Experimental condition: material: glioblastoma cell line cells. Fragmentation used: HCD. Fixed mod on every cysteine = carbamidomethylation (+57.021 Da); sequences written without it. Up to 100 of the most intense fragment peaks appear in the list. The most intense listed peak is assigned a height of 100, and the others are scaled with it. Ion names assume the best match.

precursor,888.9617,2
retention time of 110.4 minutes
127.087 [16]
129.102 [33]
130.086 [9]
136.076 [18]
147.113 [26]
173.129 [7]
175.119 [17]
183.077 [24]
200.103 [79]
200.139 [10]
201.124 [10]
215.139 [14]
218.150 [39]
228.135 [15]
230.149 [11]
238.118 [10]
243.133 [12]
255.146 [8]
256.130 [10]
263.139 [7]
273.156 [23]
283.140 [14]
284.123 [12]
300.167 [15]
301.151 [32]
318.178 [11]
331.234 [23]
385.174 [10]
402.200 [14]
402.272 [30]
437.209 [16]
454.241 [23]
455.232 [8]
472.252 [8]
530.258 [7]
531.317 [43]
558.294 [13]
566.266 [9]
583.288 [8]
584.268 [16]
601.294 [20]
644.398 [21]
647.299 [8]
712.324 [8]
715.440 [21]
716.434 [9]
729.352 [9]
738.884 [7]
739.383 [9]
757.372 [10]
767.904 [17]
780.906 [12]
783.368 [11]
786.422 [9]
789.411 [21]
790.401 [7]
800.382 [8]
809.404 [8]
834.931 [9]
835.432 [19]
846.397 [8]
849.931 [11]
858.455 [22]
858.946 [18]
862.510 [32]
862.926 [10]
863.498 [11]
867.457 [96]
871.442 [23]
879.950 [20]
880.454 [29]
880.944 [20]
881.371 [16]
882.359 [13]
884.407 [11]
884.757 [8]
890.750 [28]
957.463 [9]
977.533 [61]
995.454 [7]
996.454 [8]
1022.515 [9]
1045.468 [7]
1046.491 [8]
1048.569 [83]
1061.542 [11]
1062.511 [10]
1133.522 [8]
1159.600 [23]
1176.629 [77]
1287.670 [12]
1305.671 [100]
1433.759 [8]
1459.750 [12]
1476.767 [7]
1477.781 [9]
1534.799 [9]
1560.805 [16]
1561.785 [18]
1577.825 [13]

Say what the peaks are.
147.113: y1, 218.150: y2, 331.234: y3, 402.272: y4, 531.317: y5, 644.398: y6, 715.440: y7, 862.510: y8, 977.533: y9, 1048.569: y10, 1176.629: y11, 1305.671: y12, 1476.767: y13, 738.884: y13++, 1577.825: y14, 789.411: y14++, 200.103: b2, 301.151: b3, 472.252: b4, 601.294: b5, 729.352: b6, 1133.522: b10, 129.102: y1-H2O, 130.086: y1-NH3, 200.139: y2-H2O, 201.124: y2-NH3, 1159.600: y11-NH3, 1287.670: y12-H2O, 1459.750: y13-NH3, 1560.805: y14-NH3, 780.906: y14-NH3++, 183.077: b2-NH3, 283.140: b3-H2O, 284.123: b3-NH3, 454.241: b4-H2O, 583.288: b5-H2O, 584.268: b5-NH3, 712.324: b6-NH3, 783.368: b7-NH3, 1045.468: b9-NH3, 273.156: a3, 879.950: prec-H2O++, 880.454: prec-NH3++, 215.139: internal-LE-CO, 243.133: internal-LE, 402.200: internal-TK(carb)E, 530.258: internal-QTK(carb)E, 739.383: y13++ 13C, 1477.781: y13 13C

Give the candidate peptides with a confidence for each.
1. AQTK(carb)EQADFALEALAK	almost certain